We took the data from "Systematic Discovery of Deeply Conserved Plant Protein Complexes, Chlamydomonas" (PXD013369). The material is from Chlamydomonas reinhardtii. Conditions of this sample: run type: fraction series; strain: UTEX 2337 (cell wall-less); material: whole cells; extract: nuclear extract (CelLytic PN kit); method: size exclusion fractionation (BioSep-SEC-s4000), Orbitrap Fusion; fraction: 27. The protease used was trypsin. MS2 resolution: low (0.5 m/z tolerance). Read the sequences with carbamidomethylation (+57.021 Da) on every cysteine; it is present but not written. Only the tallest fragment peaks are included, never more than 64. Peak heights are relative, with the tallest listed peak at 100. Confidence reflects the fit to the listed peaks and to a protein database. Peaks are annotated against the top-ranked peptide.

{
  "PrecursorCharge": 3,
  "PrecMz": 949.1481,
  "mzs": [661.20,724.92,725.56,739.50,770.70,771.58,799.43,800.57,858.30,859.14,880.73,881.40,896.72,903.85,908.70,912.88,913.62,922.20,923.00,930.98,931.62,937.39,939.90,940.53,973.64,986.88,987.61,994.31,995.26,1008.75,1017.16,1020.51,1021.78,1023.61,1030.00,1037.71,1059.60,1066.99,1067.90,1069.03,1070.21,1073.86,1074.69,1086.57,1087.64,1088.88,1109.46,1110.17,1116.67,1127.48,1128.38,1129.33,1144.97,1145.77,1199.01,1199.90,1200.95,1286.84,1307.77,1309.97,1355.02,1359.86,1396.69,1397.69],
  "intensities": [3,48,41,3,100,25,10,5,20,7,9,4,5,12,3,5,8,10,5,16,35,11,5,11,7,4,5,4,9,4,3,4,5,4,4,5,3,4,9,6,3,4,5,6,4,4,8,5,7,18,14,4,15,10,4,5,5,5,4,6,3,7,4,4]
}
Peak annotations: 724.92 [b(13)++], 799.43 [b(14)++], 858.30 [y(8)], 859.14 [y(8) isotope], 880.73 [b(15)++], 937.39 [b(16)++], 940.53 [b(8)], 1020.51 [b(9)-NH3], 1037.71 [b(9)], 1086.57 [y(10)], 1087.64 [y(10) isotope], 1396.69 [y(12)], 1397.69 [y(12) isotope]
Possible identities: {"KVEGLYLHPLGLEFYIDTSGSDYTK": 0.99}
Elemental formula: C132H197N29O41 | Mass error: +0.1 ppm | Bonds covered: 7 of 24 | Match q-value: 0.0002 | Protein: Amine oxidase (CHLRE_13g572750v5, A0A2K3CZV4) | Location: 251-275 | Organism: Chlamydomonas reinhardtii | Observed mass: 2844.422 Da | Residues the ladder does not order: K1-H8, L10-E13, T18-K25